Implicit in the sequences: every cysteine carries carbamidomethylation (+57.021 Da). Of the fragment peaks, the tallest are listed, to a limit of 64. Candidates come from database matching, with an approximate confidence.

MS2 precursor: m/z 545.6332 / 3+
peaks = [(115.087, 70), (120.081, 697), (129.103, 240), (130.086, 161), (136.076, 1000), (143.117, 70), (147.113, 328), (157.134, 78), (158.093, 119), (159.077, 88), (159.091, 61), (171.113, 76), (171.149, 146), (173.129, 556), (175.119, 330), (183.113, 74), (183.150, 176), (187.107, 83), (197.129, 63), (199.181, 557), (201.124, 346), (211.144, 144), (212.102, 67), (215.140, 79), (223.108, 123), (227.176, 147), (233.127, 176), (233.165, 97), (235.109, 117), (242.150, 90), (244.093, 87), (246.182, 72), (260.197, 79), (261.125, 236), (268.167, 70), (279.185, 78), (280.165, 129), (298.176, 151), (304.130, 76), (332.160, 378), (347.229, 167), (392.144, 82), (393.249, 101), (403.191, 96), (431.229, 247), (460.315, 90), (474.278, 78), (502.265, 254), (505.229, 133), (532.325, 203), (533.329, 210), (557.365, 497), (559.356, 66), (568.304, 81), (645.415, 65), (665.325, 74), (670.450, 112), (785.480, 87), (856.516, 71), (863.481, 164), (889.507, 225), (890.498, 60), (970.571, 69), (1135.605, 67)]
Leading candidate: PYAVAYNADLPLSIK, probability 99%
Theoretical neutral mass: 1633.8716 Da; Error: +3.8 ppm; Intensity explained: 44%; Protein's organism: Caenorhabditis elegans; Order not fixed by the main ion series: P1-Y2
Annotation: Y immonium 136.08; y5+ 557.37; b3+ 332.16; y1+ 147.11; b5+ 502.27; b4+ 431.23; y1-H2O+ 129.10; b2+ 261.13; a2+ 233.13; y3+ 347.23; y1-NH3+ 130.09; int PLS 298.18; int PLS-H2O 280.17; y6+ 670.45; y7++ 393.25; y4+ 460.32; int AVA 242.15; y7+ 785.48; y2+ 260.20; y5++ 279.19; b6+ 665.33; y8+ 856.52; y9+ 970.57

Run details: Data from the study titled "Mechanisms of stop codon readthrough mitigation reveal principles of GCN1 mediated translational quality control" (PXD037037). Species listed for the study: Caenorhabditis elegans and Homo sapiens. The protease here was trypsin. How were the spectra acquired? On Q Exactive HF, using HCD.